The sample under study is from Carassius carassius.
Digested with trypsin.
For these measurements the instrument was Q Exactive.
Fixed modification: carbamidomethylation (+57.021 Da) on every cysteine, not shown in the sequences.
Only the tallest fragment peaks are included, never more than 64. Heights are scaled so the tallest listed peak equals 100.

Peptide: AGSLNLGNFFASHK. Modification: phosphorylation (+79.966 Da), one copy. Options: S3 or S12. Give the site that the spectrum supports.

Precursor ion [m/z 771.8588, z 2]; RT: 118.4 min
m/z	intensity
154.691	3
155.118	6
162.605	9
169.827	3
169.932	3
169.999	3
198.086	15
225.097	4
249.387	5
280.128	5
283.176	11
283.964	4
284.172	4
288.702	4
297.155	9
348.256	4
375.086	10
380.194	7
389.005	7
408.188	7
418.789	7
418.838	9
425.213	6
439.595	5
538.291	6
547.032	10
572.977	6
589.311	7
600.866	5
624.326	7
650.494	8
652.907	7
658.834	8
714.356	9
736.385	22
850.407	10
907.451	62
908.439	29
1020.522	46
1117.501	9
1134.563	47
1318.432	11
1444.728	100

Ion(s) y8 at 907.451, y9 at 1020.522 and y10 at 1134.563: match for S3, no match for S12. The peptide is AGS(+79.97)LNLGNFFASHK; the site is S3.

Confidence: 0.99
Matched peaks:
- 284.172: y2
- 589.311: y5
- 736.385: y6
- 850.407: y7
- 907.451: y8
- 1020.522: y9
- 1134.563: y10
- 624.326: y11 2+
- 658.834: y12-H3PO4 2+
- 198.086: b3-H3PO4
- 425.213: b5-H3PO4
- 538.291: b6-H3PO4
- 225.097: int SH